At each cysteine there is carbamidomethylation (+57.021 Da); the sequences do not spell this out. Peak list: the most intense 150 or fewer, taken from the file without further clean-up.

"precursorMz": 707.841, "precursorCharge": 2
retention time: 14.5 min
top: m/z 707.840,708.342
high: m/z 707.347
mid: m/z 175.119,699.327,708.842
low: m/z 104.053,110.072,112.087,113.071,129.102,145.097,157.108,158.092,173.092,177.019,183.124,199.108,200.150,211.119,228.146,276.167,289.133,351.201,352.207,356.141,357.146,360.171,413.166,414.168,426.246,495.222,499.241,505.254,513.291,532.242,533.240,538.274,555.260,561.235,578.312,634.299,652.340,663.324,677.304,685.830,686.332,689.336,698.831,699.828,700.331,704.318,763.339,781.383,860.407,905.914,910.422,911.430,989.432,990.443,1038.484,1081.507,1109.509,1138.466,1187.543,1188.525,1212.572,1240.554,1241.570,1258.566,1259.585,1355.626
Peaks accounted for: 175.12 y_1 +R, 505.25 y_4 +QAM, 634.30 y_5 +E, 763.34 y_6 +E, 989.43 y_8 +PE, 495.22 y_8++, 1187.54 y_10 +PT, 1258.57 y_11 +A, 228.15 b_2 +RA, 426.25 b_4 +PT, 652.34 b_6 +PE, 781.38 b_7 +E, 910.42 b_8 +E, 1038.48 b_9 +Q, 1109.51 b_10 +A, 555.26 b_10++, 1240.55 b_11 +M, 157.11 y_1-H2O, 158.09 y_1-NH3, 289.13 y_2-NH3, 360.17 y_3-NH3, 211.12 b_2-NH3, 200.15 a_2, 1212.57 a_11, 698.83 parent-H2O++, 699.33 parent-NH3++, 707.84 parent++, 199.11 internal-PT, 104.05 imm. M, 112.09 imm. R-NH3, 699.83 parent-NH3++ isotope, 700.33 parent-NH3++ 2nd isotope, 708.34 parent++ isotope, 708.84 parent++ 2nd isotope, 911.43 b_8 isotope, 990.44 y_8 isotope
Best hit: RAPTPEEEQAMR, confident
Mods: none
Formula: C57H95N19O21S
Monoisotopic mass: 1413.6671 Da
Explained intensity: 72%
Cleavages seen: 9 of 11
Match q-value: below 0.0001
From protein: Bifunctional purine biosynthesis protein PurH (purH, Q1D898)
Protein positions: 395-406
Taxon: Myxococcus xanthus
Residues whose order the peaks leave open: P3-T4, P5-E6

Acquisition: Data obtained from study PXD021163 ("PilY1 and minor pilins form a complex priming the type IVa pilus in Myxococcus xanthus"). The sample was sourced from Myxococcus xanthus DK 1622. Conditions of this sample: strain: DK1622 derivative. Protein cleavage by trypsin. Data were collected on Q Exactive.